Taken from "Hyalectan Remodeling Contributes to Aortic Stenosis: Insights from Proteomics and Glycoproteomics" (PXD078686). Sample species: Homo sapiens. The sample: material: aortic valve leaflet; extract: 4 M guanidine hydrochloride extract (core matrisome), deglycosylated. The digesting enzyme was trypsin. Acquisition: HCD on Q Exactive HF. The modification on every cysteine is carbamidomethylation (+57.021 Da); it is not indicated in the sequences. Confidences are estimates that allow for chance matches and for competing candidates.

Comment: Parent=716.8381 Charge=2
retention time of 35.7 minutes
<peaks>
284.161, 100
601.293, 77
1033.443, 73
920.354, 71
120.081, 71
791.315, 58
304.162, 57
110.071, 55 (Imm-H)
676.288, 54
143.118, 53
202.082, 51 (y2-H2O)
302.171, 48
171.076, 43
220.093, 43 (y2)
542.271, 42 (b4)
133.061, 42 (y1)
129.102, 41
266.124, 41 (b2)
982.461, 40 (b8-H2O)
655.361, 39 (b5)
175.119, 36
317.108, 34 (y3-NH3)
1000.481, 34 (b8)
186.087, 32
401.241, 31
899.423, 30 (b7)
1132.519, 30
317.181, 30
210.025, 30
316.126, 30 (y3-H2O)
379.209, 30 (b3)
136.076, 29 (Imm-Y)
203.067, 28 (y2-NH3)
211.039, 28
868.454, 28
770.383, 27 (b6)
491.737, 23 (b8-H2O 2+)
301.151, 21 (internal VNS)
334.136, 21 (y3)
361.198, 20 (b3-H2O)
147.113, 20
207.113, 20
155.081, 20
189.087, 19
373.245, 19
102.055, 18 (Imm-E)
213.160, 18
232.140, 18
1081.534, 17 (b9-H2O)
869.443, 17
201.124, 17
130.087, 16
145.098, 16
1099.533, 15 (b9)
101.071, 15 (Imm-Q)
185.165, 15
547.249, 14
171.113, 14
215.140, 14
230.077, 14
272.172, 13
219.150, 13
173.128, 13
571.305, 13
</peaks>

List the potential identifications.
HQLYIDETVNSN, 99%